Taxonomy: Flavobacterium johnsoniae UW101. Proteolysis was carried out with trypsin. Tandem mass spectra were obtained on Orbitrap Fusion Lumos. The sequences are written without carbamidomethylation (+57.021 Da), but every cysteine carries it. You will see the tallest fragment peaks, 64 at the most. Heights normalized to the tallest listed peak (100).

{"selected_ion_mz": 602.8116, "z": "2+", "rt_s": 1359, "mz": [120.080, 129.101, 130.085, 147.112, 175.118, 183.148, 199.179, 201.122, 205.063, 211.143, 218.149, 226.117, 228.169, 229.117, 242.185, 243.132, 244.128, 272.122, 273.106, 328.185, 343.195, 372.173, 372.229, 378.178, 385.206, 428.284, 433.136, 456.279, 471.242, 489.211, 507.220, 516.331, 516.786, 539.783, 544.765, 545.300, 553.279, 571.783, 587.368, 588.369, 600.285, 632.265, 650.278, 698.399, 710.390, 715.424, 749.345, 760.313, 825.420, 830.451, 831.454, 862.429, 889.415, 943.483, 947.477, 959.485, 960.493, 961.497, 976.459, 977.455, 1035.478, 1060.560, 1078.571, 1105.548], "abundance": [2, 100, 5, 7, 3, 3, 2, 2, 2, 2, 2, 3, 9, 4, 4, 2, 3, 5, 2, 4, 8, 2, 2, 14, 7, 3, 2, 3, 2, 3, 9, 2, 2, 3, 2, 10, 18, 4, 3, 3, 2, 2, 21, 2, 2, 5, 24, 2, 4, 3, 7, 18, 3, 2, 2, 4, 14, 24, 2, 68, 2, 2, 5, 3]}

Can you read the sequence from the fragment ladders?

Precursor m/z 602.8116 at 2+ works out to 1203.609 Da neutral mass.

From a start of water plus a proton (19.018), the y ions read from the C-terminal end:
y1 147.112: +128.094 = K
y2 218.149: +71.037 = A
y3 378.178: +160.029 = C(+57.02)
y4 507.220: +129.042 = E
y5 650.278: +143.058 = E(+14.02)
y6 749.345: +99.067 = V
y7 862.429: +113.084 = L/I
y8 977.455: +115.026 = D
y9 1105.548: +128.093 = K
How far from the last y ion to MH+? 99.07 = V

Beginning at a proton (1.007), read the b ions from the N-terminus:
b2 228.169: +227.162 = a gap, perhaps K + V
b3 343.195: +115.026 = D
b4 456.279: +113.084 = L/I
b6 698.399: +242.120 = a gap, perhaps E + L/I, or K + N, or N + Q

The match is the peptide VKDLVE(+14.02)ECAK. Its calculated mass is 1203.617 Da. Note that the steps do not separate L from I.

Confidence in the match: probable, 90%
What each peak is:
- 129.10: y(1)-H2O
- 977.46: y(8)
- 749.35: y(6)
- 650.28: y(5)
- 862.43: y(7)
- 553.28: y(9)++
- 378.18: y(3)
- 507.22: y(4)
- 228.17: b(2)
- 343.20: b(3)
- 147.11: y(1)
- 130.09: y(1)-NH3
- 328.19: internal-DLV
- 229.12: internal-DL
- 244.13: internal-KD
- 489.21: y(4)-H2O
- 456.28: b(4)
- 1105.55: y(9)
- 428.28: a(4)
- 544.77: y(9)-NH3++
- 211.14: b(2)-NH3
- 433.14: internal-E(+14.02)EC
- 218.15: y(2)
- 273.11: internal-E(+14.02)E
- 632.27: y(5)-H2O
- 698.40: b(6)
- 471.24: internal-DLVE(+14.02)
- 372.17: internal-VE(+14.02)E
- 201.12: y(2)-NH3
- 243.13: internal-VE(+14.02)